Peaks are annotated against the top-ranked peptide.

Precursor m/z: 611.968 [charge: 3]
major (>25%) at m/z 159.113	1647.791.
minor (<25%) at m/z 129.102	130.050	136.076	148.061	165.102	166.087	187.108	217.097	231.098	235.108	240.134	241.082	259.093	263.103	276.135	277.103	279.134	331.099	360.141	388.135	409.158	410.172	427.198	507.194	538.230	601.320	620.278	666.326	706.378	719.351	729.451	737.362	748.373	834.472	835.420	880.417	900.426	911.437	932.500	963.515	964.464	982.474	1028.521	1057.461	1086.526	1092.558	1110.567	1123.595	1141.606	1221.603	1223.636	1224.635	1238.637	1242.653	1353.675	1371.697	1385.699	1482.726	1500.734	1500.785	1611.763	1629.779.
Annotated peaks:
130.050,y1-H2O
136.076,imm. Y
148.061,y1
159.113,a2
187.108,b2
231.098,internal TE
235.108,internal AY
259.093,y2-H2O
263.103,internal FD
276.135,internal FQ
277.103,y2
360.141,internal TEE
388.135,y3-H2O
410.172,internal FDF
507.194,y4
538.230,internal FDFQ
620.278,y5
748.373,y6
911.437,y7
964.464,y8-H2O
982.474,y8
1086.526,b9
1092.558,y9-H2O
1110.567,y9
1221.603,y10-NH3
1238.637,y10
1385.699,y11
1500.734,y12
1629.779,y13-H2O
1647.791,y13
Best hit: SVFDFQKAYKLTEEE [99%]
Modifications: none
Chemical formula: C84H124N18O28
Share of listed intensity explained: 75%
Residues the ladder does not order: S1-V2, T12-E13

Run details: Species listed for the study: Homo sapiens and Human immunodeficiency virus 1. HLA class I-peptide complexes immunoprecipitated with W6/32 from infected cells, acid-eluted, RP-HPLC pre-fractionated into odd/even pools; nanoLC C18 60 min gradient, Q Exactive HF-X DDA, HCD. Conditions of this sample: strain: CD4.221-C*12:02; material: B lymphoblastoid cells; treatment: HIV-1 NL4-3 PolV472A infection; genotype: virus Pol V472A mutant; time: 3 days post infection; extract: HLA class I peptides (W6/32 immunoprecipitation); fraction: even fraction pool. There was no protease digestion in this experiment.